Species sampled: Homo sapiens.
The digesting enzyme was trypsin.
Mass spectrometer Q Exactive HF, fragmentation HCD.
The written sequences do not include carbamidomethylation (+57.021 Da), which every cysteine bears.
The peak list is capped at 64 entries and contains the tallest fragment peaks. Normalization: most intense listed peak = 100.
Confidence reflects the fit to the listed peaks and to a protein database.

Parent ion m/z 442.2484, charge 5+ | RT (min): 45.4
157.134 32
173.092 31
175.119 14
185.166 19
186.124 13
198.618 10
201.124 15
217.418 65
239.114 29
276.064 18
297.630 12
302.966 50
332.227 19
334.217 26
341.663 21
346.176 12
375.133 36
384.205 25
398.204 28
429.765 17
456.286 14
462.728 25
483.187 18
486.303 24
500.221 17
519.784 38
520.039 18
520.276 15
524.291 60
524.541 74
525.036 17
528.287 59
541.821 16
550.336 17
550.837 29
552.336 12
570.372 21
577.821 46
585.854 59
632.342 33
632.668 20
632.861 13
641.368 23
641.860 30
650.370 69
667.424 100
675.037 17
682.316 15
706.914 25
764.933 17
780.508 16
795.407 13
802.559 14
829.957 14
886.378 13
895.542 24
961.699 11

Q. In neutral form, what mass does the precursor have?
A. It is 2206.206 Da, since (m/z − 1.00728) × 5 gives that value.

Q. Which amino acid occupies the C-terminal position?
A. It is lysine (K).

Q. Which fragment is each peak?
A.
157.134	a2
332.227	y3
398.204	b7²⁺
429.765	y7²⁺
483.187	THED internal
486.303	y8²⁺
541.821	y9-NH3²⁺
550.336	y9²⁺
585.854	y10²⁺
632.342	y16³⁺
641.368	y11-H2O²⁺
641.860	y11-NH3²⁺
650.370	y11²⁺
675.037	y17³⁺
706.914	y12²⁺
795.407	b7

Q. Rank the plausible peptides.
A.
#1 IAKTHEDIEAQIREIQGKK, 99%
Likely also present: TAVCDIPPRGLK [z=3] - b2 173.092, y5 570.372, y6 667.424, y7 780.508, y8 895.542